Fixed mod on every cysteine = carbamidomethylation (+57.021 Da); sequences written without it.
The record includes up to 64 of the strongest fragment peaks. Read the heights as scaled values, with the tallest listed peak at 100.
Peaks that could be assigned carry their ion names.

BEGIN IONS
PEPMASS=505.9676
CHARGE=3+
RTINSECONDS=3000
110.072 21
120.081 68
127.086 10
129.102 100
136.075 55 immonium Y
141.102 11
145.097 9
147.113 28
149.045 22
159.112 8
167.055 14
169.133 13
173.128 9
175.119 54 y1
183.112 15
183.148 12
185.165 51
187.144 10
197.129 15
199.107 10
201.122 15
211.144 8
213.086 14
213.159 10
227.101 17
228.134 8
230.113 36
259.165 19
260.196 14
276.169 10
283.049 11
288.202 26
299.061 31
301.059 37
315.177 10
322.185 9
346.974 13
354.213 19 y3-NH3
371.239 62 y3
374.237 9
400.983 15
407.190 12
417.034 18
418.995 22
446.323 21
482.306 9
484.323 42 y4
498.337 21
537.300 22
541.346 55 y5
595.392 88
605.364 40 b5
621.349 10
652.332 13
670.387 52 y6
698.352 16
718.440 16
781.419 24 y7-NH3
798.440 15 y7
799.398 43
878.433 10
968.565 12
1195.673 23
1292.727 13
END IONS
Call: KLVTYIQEGIPVR, 99%
Elemental formula: C70H118N18O19
Mass error: -0.7 ppm
Intensity explained: 27%
Bond coverage: 7 of 12
Protein match: Uncharacterized protein LOC413056 (LOC413056, A0A7M7MY60)
Protein positions: 261-273
Neutral mass: 1514.881 Da

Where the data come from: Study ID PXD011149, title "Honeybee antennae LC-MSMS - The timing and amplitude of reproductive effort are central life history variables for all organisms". The sample was obtained from Apis mellifera. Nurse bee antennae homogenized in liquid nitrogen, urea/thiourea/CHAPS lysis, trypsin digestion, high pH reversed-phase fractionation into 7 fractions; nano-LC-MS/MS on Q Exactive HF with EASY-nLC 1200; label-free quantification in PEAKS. The proteins were cleaved with trypsin.